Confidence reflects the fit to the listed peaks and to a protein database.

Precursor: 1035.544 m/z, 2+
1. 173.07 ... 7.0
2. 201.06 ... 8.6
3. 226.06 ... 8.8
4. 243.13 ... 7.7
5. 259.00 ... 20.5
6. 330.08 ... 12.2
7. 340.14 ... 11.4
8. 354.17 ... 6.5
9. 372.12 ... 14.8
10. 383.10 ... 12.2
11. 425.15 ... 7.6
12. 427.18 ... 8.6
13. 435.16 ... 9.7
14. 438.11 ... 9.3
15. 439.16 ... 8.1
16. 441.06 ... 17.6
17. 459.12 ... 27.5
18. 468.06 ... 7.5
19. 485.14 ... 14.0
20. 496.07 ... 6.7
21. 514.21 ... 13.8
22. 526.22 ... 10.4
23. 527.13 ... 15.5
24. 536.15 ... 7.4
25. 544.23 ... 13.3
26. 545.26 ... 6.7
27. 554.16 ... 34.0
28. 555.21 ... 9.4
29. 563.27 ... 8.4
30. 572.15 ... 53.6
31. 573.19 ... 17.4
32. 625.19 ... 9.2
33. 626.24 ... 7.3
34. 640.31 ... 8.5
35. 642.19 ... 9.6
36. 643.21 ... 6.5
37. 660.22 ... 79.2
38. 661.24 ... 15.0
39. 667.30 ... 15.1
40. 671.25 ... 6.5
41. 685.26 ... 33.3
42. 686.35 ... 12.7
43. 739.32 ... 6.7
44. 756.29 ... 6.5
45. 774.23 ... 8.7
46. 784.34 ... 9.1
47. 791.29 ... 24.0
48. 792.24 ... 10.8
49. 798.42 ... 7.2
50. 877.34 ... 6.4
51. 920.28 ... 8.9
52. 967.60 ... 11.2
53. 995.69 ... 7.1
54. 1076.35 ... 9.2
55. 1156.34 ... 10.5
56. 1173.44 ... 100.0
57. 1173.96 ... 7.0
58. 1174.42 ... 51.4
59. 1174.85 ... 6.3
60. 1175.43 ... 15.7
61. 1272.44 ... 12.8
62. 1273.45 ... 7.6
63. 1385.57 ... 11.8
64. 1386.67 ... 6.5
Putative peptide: SLEELIIVPGVEMPQNSSK
P(correct): 99%
Mods: none | Formula: C90H152N22O31S | Matched intensity: 62% | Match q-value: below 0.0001 | Residues the ladder does not order: S1-L2, G10-V11, N16-K19
Fragment assignments: 1173.44: y11, 660.22: y6, 572.15: b5, 554.16: b5-H2O, 685.26: b6, 459.12: b4, 791.29: y7, 441.06: b4-H2O, 573.19: b5 isotope, 667.30: b6-H2O, 661.24: y6 isotope, 544.23: a5, 1272.44: y12, 686.35: b6 isotope, 330.08: b3, 1385.57: y13, 792.24: y7 isotope, 1156.34: y11-NH3, 435.16: y4, 642.19: y6-H2O, 555.21: b5-H2O isotope, 1076.35: y10, 920.28: y8, 774.23: y7-NH3, 201.06: b2, 563.27: y5, 1273.45: y12 isotope, 798.42: b7, 173.07: a2, 1386.67: y13 isotope

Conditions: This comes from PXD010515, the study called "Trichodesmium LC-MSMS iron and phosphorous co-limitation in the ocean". Biological source: Trichodesmium erythraeum IMS101. Sample details: strain: IMS101. Digested with trypsin. Spectra were acquired on Orbitrap Fusion. MS2 resolution: low (0.5 m/z tolerance).